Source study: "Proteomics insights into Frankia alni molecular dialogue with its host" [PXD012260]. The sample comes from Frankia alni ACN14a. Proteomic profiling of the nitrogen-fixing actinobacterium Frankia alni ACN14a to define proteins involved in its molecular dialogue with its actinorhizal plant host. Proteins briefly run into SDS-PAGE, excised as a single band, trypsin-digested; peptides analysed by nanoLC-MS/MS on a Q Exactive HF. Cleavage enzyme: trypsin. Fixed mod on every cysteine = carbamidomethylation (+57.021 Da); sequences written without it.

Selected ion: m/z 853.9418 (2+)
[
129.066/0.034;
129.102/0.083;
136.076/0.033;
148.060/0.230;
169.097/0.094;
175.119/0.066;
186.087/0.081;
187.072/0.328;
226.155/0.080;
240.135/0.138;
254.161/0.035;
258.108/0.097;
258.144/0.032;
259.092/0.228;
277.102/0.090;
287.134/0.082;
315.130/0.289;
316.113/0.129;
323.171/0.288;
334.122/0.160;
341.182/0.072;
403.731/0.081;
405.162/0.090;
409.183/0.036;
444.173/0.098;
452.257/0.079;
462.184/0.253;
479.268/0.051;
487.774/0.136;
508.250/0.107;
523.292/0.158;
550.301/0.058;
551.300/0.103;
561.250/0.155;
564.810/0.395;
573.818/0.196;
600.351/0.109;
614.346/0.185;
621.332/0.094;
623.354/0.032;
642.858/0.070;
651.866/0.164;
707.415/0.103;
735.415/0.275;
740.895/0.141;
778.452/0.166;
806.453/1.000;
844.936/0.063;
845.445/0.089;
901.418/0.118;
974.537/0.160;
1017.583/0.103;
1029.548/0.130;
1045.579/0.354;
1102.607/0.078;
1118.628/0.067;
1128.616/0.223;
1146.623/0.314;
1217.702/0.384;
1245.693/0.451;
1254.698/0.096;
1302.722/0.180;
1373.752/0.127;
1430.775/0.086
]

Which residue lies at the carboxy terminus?
Glutamate (E).

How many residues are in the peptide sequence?
It contains 18 residues.

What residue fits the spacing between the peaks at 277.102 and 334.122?
Subtraction gives 57.020, which matches the residue mass of glycine (G) (57.021).

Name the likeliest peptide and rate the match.
RPAPEAIAPAATVGAGEE (99%)

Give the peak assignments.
{"int GA": 129.066, "y1+": 148.060, "int PA": 169.097, "int GAG": 186.087, "int GE": 187.072, "int APA": 240.135, "b2+": 254.161, "int AGE": 258.108, "int TVG": 258.144, "y2-H2O+": 259.092, "y2+": 277.102, "int GAGE": 315.130, "y3-H2O+": 316.113, "y3+": 334.122, "int PAAT": 341.182, "y4+": 405.162, "y5-H2O+": 444.173, "b9++": 452.257, "y5+": 462.184, "b10-NH3++": 479.268, "b10++": 487.774, "b11++": 523.292, "b5+": 551.300, "y6+": 561.250, "b12-H2O++": 564.810, "b12++": 573.818, "b13-H2O++": 614.346, "b13++": 623.354, "b14-H2O++": 642.858, "b14++": 651.866, "a7+": 707.415, "b7+": 735.415, "a8+": 778.452, "b8+": 806.453, "precursor-H2O++": 844.936, "precursor-H2O++ isotope": 845.445, "y10+": 901.418, "b10+": 974.537, "a11+": 1017.583, "b11+": 1045.579, "a12+": 1118.628, "b12-H2O+": 1128.616, "b12+": 1146.623, "a13+": 1217.702, "b13+": 1245.693, "b14+": 1302.722, "b15+": 1373.752, "b16+": 1430.775}

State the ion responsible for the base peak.
m/z 806.453 is due to b8+, that is, the first 8 residues (RPAPEAIA), charge 1+.

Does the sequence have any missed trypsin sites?
No.

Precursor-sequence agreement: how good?
From the calculated m/z, 853.9390, an error of +3.2 ppm follows.